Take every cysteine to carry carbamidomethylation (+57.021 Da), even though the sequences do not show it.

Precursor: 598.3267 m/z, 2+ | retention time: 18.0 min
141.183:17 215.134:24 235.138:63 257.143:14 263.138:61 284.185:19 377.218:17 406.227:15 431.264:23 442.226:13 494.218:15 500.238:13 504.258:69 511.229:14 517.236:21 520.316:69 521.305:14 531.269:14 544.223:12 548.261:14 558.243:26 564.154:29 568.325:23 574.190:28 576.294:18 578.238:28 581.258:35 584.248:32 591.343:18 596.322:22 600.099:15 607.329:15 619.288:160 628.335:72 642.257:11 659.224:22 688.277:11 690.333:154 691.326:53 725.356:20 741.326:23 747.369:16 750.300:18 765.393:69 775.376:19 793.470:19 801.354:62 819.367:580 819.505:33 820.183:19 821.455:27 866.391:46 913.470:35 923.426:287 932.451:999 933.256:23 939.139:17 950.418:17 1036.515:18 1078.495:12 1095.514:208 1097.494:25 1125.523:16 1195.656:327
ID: GLIFHGPVGNGK (prob. 90%)
PTMs: none
Monoisotopic mass: 1194.6509 Da
Backbone bonds with an ion: 3 of 11
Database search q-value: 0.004
Protein match: ATPase AAA-type core domain-containing protein (PDIGIT_LOCUS15033, A0A9W4UWV2)
Precursor neutral mass: 1194.639 Da
Residues the ladder does not order: G1-F4, G6-V8, G9-K12
Matched peaks: b4 431.264; b5 568.325; b6-H2O 607.329; y7 628.335; y8 765.393; a8 793.470; b8 821.455
Probably mixed in: VYIEADEEVK, 2+, precursor 597.79. Ions: b2 263.138; y4 504.258; b5 576.294; y5 619.288; b6 691.326; y7 819.367; y8 932.451; y9 1095.514

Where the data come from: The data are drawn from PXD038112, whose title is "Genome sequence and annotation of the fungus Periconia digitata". The sample was obtained from Periconia digitata. Sample conditions: strain: Y3 (CNCM I-4278); material: mycelium. Digestion was done with trypsin. Instrument: timsTOF Pro.